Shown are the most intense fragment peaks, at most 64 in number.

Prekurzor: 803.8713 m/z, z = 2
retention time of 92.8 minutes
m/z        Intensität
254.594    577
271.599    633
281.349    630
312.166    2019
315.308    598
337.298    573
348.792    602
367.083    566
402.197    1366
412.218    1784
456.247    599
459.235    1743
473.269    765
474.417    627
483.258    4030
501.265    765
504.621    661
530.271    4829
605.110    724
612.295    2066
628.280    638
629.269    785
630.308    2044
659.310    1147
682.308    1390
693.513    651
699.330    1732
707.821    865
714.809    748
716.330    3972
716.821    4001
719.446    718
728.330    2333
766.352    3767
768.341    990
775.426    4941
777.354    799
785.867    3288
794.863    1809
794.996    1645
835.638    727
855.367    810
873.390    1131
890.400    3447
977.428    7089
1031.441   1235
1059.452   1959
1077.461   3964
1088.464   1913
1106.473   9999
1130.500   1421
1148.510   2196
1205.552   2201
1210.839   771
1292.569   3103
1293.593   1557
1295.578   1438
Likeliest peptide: SGVASVESSSGEAFHVG [0.99]
Elemental formula: C67H103N19O27
Calculated monoisotopic mass: 1605.7271 Da
Precursor error: +0.6 ppm
Explained intensity: 71%
Cleavages seen: 13 of 16
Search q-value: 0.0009
Taxon: Bos taurus
Observed mass: 1605.728 Da
Residues the ladder does not order: S1-V3
Matched peaks: 312.166 is y3 | 402.197 is b5 | 459.235 is y4 | 473.269 is a6 | 483.258 is b6-H2O | 501.265 is b6 | 530.271 is y5 | 612.295 is b7-H2O | 630.308 is b7 | 659.310 is y6 | 682.308 is y14++ | 699.330 is b8-H2O | 707.821 is b15-H2O++ | 716.330 is y7 | 716.821 is b15++ | 766.352 is b16++ | 794.863 is parent-H2O++ | 873.390 is b10-H2O | 890.400 is y9 | 977.428 is y10 | 1059.452 is b12-H2O | 1077.461 is b12 | 1088.464 is y11-H2O | 1106.473 is y11 | 1130.500 is b13-H2O | 1148.510 is b13 | 1205.552 is y12 | 1292.569 is y13 | 1295.578 is b14

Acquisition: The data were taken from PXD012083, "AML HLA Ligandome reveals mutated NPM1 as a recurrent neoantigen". The sample originates from Homo sapiens. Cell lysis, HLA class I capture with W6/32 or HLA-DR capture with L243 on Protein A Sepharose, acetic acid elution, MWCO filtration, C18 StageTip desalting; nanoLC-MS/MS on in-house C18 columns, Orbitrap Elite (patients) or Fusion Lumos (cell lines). Conditions of this sample: material: peripheral blood mononuclear cells; clinical group: acute myeloid leukemia; extract: HLA-bound peptides (immunoprecipitation). Proteolytic digestion was not part of the sample preparation. The peptide ions were fragmented by CID.